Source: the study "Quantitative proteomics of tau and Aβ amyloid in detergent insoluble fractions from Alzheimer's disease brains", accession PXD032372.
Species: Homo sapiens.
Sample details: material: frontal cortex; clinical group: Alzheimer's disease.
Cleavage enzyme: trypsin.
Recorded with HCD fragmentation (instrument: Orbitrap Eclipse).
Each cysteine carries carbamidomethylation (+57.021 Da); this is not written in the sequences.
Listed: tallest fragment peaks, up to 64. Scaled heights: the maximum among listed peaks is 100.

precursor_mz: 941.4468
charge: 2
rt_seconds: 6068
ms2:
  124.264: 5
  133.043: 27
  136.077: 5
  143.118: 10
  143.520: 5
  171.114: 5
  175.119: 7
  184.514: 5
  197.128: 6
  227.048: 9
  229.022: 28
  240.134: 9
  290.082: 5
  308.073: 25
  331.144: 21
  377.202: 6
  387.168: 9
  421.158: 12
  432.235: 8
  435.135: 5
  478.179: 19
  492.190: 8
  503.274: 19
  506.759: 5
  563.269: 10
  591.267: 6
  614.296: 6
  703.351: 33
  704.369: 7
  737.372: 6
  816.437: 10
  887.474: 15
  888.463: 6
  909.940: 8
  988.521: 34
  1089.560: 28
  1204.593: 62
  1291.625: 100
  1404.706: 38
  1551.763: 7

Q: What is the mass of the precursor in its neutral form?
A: Result 1880.879 Da; calc: (m/z − 1.00728) × 2.

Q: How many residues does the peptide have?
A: It contains 17 residues.

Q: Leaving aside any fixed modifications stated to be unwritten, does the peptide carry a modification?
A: Yes. Modification list: oxidation on M4 and deamidation on N7.

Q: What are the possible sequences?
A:
1) AVCM[+15.9949]LSN[+0.9840]TTAIAEAWAR: very high

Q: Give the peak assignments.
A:
y12: 1291.625
y11: 1204.593
y13: 1404.706
y9: 988.521
y6: 703.351
y10: 1089.560
immonium C(cam): 133.043
internal CM[+15.9949]: 308.073
b3: 331.144
y4: 503.274
b4: 478.179
y8: 887.474
internal CM[+15.9949]L: 421.158
a5: 563.269
y7: 816.437
a2: 143.118
internal EAW: 387.168
y3: 432.235
y14: 1551.763
y1: 175.119
y5-18: 614.296
b5: 591.267
b2: 171.114

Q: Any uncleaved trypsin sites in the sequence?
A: Missed sites: 0.

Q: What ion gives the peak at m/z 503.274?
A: The m/z 503.274 peak is y4, meaning the last 4 residues (AWAR), charge 1+.

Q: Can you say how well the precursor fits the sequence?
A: Referenced to the computed m/z of 941.4453, the error is +1.6 ppm.